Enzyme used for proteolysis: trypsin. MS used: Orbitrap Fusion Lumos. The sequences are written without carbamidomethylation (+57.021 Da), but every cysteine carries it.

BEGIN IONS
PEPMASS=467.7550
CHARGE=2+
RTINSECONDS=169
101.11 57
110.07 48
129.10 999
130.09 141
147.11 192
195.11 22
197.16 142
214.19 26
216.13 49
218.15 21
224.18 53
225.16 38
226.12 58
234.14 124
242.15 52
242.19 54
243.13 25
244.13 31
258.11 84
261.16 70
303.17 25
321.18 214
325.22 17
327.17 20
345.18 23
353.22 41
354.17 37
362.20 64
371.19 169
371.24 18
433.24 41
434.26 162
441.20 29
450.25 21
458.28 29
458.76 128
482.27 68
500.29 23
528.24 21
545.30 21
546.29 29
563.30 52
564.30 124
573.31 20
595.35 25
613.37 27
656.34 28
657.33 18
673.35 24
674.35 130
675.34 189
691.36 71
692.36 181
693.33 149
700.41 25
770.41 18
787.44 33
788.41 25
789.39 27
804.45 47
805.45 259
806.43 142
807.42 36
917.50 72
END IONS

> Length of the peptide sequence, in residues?
It contains 8 residues.

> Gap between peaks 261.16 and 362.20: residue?
The separation is 101.04, consistent with threonine (T) at residue mass 101.05.

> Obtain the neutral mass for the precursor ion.
Using (m/z − 1.00728) × 2, the mass is 933.495 Da.

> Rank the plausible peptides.
KLEMATNK
Certainty: firm, 99%

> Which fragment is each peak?
a1	101.11
y1-H2O	129.10
y1-NH3	130.09
y1	147.11
a2	214.19
b2-H2O	224.18
b2-NH3	225.16
b2	242.19
y2-NH3	244.13
y2	261.16
y3-NH3	345.18
b3-H2O	353.22
y3	362.20
y4	433.24
b5	573.31
b6-H2O	656.34
b6-NH3	657.33
b6	674.35
y6	693.33
y7-NH3	789.39
Looks chimeric with: KLQELSSK, charge 2, m/z 466.77; its peaks: y2 234.14, y3 321.18, y4 434.26, y5 563.30, y6 691.36, y7 804.45